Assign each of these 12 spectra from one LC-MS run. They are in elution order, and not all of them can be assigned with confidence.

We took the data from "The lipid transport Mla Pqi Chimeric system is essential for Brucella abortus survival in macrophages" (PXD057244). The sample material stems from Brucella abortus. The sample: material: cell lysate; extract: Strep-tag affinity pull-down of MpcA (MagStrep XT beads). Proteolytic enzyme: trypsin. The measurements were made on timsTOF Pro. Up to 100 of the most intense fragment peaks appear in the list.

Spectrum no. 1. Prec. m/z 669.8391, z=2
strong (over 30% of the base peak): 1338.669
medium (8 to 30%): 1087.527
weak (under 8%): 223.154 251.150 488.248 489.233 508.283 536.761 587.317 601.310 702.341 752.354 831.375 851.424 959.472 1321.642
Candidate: HIQ(+0.98)KEDVPSER
Est. probability: 0.95
Could also be: nothing close
Chemical formula: C56H91N17O21 | Matched intensity: 89% | Cleavages seen: 7 of 10 | Residues the ladder does not order: P8-R11
Interpreted peaks:
223.154	a2+
251.150	b2+
488.248	y4+
508.283	b4+
587.317	y5+
601.310	y10++
702.341	y6+
752.354	b6+
831.375	y7+
851.424	b7+
959.472	y8+
1338.669	p+

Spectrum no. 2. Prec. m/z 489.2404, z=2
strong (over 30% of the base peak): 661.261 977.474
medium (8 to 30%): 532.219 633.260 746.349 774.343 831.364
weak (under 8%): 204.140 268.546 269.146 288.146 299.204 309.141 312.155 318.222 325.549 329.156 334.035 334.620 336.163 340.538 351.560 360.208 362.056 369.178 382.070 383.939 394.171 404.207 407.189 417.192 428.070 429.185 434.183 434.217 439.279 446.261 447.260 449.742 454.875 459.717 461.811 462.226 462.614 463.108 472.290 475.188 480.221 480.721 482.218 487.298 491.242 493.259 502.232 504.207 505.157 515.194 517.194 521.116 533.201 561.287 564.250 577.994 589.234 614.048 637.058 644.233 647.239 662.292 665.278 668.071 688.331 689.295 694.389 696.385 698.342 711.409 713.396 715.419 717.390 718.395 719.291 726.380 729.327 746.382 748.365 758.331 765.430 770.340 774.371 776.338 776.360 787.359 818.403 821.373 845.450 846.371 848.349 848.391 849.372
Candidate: RMEDEIGK
Est. probability: 0.99
Could also be: nothing close
Chemical formula: C39H68N12O15S | Matched intensity: 54% | Cleavages seen: 7 of 7 | Residues the ladder does not order: none
Interpreted peaks:
288.146	b2+
417.192	b3+
446.261	y4+
480.721	p-NH3++
505.157	internal MEDE
515.194	b4-NH3+
532.219	b4+
561.287	y5+
644.233	b5-NH3+
661.261	b5+
746.349	a6+
774.343	b6+
821.373	y7+
831.364	b7+
977.474	p+

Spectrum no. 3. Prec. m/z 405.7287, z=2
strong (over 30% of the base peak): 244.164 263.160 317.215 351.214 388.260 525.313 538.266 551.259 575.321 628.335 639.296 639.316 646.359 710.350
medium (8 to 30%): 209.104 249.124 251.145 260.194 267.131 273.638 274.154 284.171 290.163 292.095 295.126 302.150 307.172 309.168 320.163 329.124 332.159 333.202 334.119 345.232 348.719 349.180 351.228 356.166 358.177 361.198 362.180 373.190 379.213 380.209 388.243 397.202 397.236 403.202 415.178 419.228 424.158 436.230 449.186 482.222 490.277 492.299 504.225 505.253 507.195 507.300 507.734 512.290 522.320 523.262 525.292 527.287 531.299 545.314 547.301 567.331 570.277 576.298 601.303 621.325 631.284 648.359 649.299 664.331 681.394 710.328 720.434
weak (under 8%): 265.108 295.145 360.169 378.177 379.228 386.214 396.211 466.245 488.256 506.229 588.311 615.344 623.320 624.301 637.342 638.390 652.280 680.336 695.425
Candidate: N(+0.98)GIHAGLK
Est. probability: 0.98
Could also be: nothing close
Chemical formula: C35H59N11O11 | Matched intensity: 23% | Cleavages seen: 7 of 7 | Residues the ladder does not order: none
Interpreted peaks:
260.194	y2+
263.160	y5++
267.131	b6-H2O++
317.215	y3+
388.260	y4+
523.262	a6+
525.313	y5+
551.259	b6+
638.390	y6+
664.331	b7+
695.425	y7+

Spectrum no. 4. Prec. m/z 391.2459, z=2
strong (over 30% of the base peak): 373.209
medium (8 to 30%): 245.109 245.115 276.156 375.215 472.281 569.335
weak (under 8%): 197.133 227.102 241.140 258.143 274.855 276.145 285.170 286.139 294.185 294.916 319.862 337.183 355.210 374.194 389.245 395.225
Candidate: VLPVPQ(+0.98)K
Est. probability: 0.90
Could also be: nothing close
Chemical formula: C37H64N8O10 | Matched intensity: 67% | Cleavages seen: 4 of 6 | Residues the ladder does not order: V1-L2, Q6-K7
Interpreted peaks:
227.102	internal PQ(+0.98)
276.156	y2+
285.170	y5++
294.185	internal PVP
373.209	y3+
472.281	y4+
569.335	y5+

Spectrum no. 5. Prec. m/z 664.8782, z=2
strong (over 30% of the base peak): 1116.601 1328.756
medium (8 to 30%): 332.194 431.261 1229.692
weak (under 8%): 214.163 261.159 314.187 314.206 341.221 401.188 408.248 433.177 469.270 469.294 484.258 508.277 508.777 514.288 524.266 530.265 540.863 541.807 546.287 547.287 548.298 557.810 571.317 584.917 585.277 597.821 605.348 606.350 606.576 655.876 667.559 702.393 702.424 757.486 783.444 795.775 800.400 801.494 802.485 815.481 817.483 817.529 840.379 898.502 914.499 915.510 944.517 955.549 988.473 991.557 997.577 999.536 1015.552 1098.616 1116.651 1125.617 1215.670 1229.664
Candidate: VLTAELRN(+0.98)VAGGK
Est. probability: 0.99
Could also be: nothing close
Chemical formula: C57H101N17O19 | Matched intensity: 77% | Cleavages seen: 11 of 12 | Residues the ladder does not order: G12-K13
Interpreted peaks:
261.159	y3+
314.206	b3+
332.194	y4+
408.248	y8++
431.261	y5+
508.277	y10++
508.777	y10++ M+1
514.288	b5+
546.287	y6+
606.350	y12-H2O++
655.876	p-H2O++
702.393	y7+
815.481	y8+
898.502	b8+
944.517	y9+
997.577	b9+
1015.552	y10+
1116.601	y11+
1125.617	b11+
1229.692	y12+
1328.756	p+

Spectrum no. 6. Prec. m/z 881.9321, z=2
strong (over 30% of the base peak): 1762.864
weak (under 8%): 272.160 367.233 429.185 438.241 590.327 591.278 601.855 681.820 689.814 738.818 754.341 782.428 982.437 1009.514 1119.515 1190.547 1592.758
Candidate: GITISTAHVEYETAN(+0.98)R
Est. probability: 0.90
Could also be: nothing close
Chemical formula: C75H119N21O28 | Matched intensity: 93% | Cleavages seen: 8 of 15 | Residues the ladder does not order: G1-I2, S5-T6, V9-E10, E12-R16
Interpreted peaks:
272.160	b3+
367.233	b4-H2O+
591.278	y5+
689.814	y12++
754.341	y6+
982.437	y8+
1009.514	b10+
1119.515	y9+
1190.547	y10+
1592.758	y14+
1762.864	p+

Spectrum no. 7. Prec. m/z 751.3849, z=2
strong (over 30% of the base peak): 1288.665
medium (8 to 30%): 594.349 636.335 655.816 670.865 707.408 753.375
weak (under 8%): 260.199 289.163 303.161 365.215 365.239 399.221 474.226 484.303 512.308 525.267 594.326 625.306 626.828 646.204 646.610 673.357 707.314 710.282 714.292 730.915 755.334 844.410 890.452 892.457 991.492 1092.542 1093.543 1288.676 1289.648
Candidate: NVPVTTLSEN(+0.98)GELK
Est. probability: 0.70
Could also be: nothing close
Interpreted peaks:
260.199	y2+
512.308	internal PVTTL
594.326	b6-H2O+
707.408	b7-H2O+
890.452	y8+
991.492	y9+
1092.542	y10+
1288.665	y12+

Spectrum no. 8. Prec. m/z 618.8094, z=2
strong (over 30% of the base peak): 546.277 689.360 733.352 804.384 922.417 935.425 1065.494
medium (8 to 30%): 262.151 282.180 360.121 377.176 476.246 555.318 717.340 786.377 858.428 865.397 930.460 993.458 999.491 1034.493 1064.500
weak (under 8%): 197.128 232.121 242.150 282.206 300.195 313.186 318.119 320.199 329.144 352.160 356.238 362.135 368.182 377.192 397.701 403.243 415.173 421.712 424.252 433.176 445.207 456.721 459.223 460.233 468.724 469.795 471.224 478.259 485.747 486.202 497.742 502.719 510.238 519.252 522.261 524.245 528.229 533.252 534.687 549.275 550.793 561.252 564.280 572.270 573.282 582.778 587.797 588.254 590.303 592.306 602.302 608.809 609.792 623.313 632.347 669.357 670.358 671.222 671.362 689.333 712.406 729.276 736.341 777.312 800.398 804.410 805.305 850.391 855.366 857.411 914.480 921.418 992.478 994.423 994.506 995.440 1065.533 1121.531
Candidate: LSVMDAAAVDSR isolated at M+2
Est. probability: 0.99
Could also be: nothing close
Chemical formula: C50H87N15O19S | Matched intensity: 41% | Cleavages seen: 8 of 11 | Residues the ladder does not order: S11-R12
Interpreted peaks:
242.150	internal AAV
262.151	y2+
282.180	b3-H2O+
300.195	b3+
313.186	internal AAAV
329.144	internal DAAA
377.176	y3+
433.176	internal SVMD
459.223	y4-NH3+
476.246	y4+
608.809	p-H2O++
689.360	y7+
786.377	y8-H2O+
804.384	y8+
858.428	b9+
935.425	y9+
1034.493	y10+
1121.531	y11+

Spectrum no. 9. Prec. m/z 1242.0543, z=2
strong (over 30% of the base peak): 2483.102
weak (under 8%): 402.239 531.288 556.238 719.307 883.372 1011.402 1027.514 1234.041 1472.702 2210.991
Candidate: TGNPDAYYEPNSFN(+0.98)GPVEQPSAK
Est. probability: 0.60
Could also be: TGNPDAYYEPNSFNGPVEQ(+0.98)PSAK (0.20)
The doubt is over which residue is modified.
Interpreted peaks for the leading candidate:
402.239	y4+
556.238	b6+
719.307	b7+
1011.402	b9+
1027.514	y10+
1472.702	y14+
2210.991	y20+
2483.102	p+

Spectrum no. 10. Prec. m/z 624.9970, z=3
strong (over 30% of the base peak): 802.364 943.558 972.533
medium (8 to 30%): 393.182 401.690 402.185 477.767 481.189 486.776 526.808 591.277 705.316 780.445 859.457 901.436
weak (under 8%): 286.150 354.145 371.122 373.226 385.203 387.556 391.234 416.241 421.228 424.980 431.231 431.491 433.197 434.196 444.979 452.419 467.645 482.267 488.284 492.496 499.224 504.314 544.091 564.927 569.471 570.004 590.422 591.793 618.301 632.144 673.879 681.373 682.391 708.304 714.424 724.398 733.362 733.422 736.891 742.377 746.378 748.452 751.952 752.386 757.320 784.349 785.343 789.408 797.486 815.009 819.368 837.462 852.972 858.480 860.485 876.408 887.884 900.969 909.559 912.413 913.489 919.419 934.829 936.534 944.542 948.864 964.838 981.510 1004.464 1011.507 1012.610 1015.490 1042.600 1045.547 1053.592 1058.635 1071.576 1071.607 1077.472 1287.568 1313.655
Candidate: YKVPQ(+0.98)LEIVPNSAEER
Est. probability: 0.95
Could also be: nothing close
Chemical formula: C83H133N21O28 | Matched intensity: 48% | Cleavages seen: 8 of 15 | Residues the ladder does not order: Y1-V3, Q5-E7, S12-A13, E14-R16
Interpreted peaks:
286.150	y2-H2O+
373.226	b3-H2O+
391.234	b3+
393.182	y7-NH3++
401.690	y7++
421.228	b7-H2O++
433.197	y3+
477.767	b8-H2O++
486.776	b8++
488.284	b4+
591.277	y5+
705.316	y6+
733.362	y13-NH3++
784.349	y7-H2O+
785.343	y7-NH3+
802.364	y7+
859.457	b7+
901.436	y8+
944.542	a8+
972.533	b8+
1053.592	b9-H2O+
1071.607	b9+

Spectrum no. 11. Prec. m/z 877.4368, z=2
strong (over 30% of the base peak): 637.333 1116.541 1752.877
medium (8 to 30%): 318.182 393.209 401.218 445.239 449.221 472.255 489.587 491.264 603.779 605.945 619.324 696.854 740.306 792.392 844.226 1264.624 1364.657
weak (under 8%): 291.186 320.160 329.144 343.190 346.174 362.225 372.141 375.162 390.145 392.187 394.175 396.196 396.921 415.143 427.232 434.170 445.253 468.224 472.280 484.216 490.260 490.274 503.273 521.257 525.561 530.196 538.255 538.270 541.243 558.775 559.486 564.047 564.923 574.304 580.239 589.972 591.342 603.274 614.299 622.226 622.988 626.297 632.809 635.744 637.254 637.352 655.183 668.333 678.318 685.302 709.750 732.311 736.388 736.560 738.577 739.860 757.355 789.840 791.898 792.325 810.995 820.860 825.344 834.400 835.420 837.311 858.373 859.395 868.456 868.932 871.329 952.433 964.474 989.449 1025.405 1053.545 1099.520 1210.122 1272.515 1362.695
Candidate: AVAFTFPGQGSQAVGMGK isolated at M+1
Est. probability: 0.40
Could also be: nothing close
Interpreted peaks:
318.182	internal VAF
320.160	internal AFT
346.174	internal TFP
375.162	y4-NH3+
472.255	b5-H2O+
490.260	b5+
491.264	y5+
558.775	y12++
619.324	b6-H2O+
637.333	b6+
834.400	y9+
1099.520	y12-NH3+
1116.541	y12+
1364.657	y14+
1752.877	p+

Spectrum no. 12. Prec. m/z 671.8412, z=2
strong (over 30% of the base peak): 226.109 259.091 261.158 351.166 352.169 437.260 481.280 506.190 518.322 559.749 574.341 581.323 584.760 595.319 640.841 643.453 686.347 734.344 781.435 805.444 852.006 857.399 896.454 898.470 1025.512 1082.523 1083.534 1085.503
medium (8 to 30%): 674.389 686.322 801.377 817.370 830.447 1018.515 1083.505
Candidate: FIGEN(+0.98)GIFIGM(+15.99)K
Est. probability: 0.80
Could also be: nothing close
Interpreted peaks:
261.158	b2+
351.166	y3+
781.435	y7+
896.454	y8+
1025.512	y9+
1082.523	y10+
1083.534	y10+ M+1